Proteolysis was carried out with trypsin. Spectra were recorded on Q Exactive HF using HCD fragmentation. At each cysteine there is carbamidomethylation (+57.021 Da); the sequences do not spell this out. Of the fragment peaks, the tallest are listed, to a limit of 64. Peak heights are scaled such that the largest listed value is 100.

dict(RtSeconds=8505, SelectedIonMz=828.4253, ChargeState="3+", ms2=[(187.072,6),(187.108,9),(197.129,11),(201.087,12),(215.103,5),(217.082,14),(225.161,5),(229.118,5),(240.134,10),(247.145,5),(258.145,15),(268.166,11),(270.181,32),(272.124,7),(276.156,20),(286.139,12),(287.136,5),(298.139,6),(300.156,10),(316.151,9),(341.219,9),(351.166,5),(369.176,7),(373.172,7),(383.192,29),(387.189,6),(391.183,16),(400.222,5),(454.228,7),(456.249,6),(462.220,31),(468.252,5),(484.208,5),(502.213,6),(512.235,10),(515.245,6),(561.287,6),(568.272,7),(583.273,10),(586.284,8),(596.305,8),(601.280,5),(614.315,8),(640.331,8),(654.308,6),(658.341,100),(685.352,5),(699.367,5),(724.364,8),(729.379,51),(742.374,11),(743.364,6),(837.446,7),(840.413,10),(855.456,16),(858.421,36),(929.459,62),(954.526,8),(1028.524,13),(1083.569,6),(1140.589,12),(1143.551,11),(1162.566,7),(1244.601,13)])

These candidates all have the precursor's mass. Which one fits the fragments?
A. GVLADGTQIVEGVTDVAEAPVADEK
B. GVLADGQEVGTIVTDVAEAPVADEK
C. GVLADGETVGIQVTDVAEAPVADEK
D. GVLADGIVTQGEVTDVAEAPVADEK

GVLADGTQIVEGVTDVAEAPVADEK, choice A. Matched b and y fragment ions: 20 for A, 15 for B, 16 for C and 16 for D.

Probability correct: 99%
Peaks accounted for: 187.072: internal-AD | 187.108: internal-DV-28 | 197.129: internal-PV | 201.087: internal-AE | 215.103: internal-DV | 217.082: internal-TD | 229.118: internal-VE | 258.145: y2-18 | 268.166: internal-APV | 270.181: b3 | 272.124: internal-AEA | 276.156: y2 | 286.139: internal-VEG | 287.136: internal-GTQ | 298.139: internal-EAP | 300.156: internal-LAD | 316.151: internal-VTD | 341.219: b4 | 369.176: internal-AEAP | 373.172: y3-18 | 383.192: internal-PVAD | 387.189: internal-EGVT | 391.183: y3 | 400.222: internal-GTQI | 456.249: b5 | 462.220: y4 | 512.235: internal-PVADE | 561.287: y5 | 596.305: b7-18 | 614.315: b7 | 640.331: y6-18 | 658.341: y6 | 724.364: b8-18 | 729.379: y7 | 742.374: b8 | 837.446: b9-18 | 840.413: y8-18 | 855.456: b9 | 858.421: y8 | 929.459: y9 | 954.526: b10 | 1028.524: y10 | 1083.569: b11 | 1140.589: b12 | 1143.551: y11 | 1244.601: y12